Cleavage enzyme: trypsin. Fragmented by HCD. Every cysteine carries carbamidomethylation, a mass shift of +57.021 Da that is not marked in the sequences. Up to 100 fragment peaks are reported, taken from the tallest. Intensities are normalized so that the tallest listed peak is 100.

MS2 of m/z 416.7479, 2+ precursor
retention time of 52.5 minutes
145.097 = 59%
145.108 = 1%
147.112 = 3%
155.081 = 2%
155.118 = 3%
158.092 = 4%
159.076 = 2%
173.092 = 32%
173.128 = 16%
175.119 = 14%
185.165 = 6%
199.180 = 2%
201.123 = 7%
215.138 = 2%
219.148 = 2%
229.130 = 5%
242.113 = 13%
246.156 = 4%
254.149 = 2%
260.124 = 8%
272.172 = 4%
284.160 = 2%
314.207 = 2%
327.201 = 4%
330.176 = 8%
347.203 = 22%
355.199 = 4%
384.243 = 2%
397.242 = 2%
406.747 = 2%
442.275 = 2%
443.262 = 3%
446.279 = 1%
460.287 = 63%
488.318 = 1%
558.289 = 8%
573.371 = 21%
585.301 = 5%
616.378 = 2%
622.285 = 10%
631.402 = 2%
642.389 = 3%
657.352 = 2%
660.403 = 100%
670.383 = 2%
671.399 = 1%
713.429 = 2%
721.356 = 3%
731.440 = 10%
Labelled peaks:
y1 175.12
y2 246.16
y3 347.20
y4 460.29
y5 573.37
y6 660.40
y7 731.44
b2 173.09
b3 260.12
y1-NH3 158.09
y2-NH3 229.13
y3-NH3 330.18
y4-H2O 442.28
y4-NH3 443.26
y6-H2O 642.39
y7-H2O 713.43
b2-H2O 155.08
b3-H2O 242.11
b4-H2O 355.20
a2 145.10
int(AS) 159.08
int(SI-CO) 173.13
int(SI) 201.12
int(IT) 215.14
int(SII) 314.21
Ranked matches:
* TASIITAR: 99%
Modified residues: none
Calculated mass: 831.4814 Da
Precursor error: -0.2 ppm
Neutral mass: 831.481 Da